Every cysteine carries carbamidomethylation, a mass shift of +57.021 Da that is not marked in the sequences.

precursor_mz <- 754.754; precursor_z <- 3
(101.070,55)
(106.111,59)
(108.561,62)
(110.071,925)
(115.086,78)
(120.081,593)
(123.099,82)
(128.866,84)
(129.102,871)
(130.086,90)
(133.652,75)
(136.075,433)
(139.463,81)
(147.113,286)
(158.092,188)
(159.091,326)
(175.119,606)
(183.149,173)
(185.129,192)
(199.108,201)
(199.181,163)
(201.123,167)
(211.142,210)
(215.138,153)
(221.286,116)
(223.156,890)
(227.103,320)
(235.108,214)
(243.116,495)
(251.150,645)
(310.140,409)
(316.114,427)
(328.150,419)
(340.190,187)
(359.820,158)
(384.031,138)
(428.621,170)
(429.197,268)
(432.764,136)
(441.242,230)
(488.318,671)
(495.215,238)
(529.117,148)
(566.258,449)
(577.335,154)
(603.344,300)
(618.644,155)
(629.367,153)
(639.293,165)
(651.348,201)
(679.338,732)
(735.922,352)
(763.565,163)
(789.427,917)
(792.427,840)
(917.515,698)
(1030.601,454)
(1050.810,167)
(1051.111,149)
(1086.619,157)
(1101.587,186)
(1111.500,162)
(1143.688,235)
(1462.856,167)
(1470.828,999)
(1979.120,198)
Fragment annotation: 175.119 y1 +R | 488.318 y4 +SLL | 603.344 y5 +D | 789.427 y6 +W | 917.515 y7 +K | 1030.601 y8 +I | 1143.688 y9 +L | 1470.828 y12 +PET | 735.922 y12^2 | 251.150 b2 +HL | 495.215 b4 +ED | 566.258 b5 +A | 679.338 b6 +L | 792.427 b7 +L | 158.092 y1-NH3 | 223.156 a2 | 651.348 a6 | 183.149 int(LP-CO) | 185.129 int(AL) | 199.108 int(PE-CO) | 201.123 int(SL) | 211.142 int(LP) | 215.138 int(TL) | 227.103 int(PE) | 310.140 int(PET-H2O) | 316.114 int(EDA) | 328.150 int(PET) | 429.197 int(LEDA) | 110.071 H immonium | 159.091 W immonium
Call: HLEDALLPETLIKWDSLLR 99%
Formula: C104H168N26O30; Intensity explained: 66%; Cleavages seen: 12 of 18; Residues the ladder does not order: H1-L2, E3-D4, P8-T10, S16-L18

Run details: Recorded for this sample: run type: standard. The peptide ions were fragmented by HCD. Source: synthetic peptides.